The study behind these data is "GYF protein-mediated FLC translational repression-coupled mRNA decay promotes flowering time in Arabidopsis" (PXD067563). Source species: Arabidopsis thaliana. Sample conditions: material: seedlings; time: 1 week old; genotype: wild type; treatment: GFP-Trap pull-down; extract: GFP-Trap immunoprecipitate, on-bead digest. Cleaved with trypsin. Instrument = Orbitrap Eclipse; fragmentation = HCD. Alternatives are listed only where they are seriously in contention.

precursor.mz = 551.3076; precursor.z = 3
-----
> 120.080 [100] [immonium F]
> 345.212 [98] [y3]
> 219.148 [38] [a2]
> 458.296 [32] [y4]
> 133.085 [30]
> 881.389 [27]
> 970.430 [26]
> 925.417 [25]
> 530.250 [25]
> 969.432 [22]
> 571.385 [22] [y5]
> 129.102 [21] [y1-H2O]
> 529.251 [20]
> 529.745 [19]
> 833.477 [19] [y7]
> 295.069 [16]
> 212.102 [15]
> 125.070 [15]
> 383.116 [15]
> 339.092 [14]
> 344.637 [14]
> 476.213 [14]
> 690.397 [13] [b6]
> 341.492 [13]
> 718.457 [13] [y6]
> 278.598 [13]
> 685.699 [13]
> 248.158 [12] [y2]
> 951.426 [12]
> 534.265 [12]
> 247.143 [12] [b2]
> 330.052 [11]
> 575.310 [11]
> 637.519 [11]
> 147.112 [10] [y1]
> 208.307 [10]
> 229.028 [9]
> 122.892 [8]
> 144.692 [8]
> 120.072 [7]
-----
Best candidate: FVKPAFEDFILPTK
Reliability: high
Modified residues: none; Elemental formula: C82H122N16O20; Theoretical neutral mass: 1650.9021 Da; Backbone bonds with an ion: 9 of 13; Neutral mass: 1650.901 Da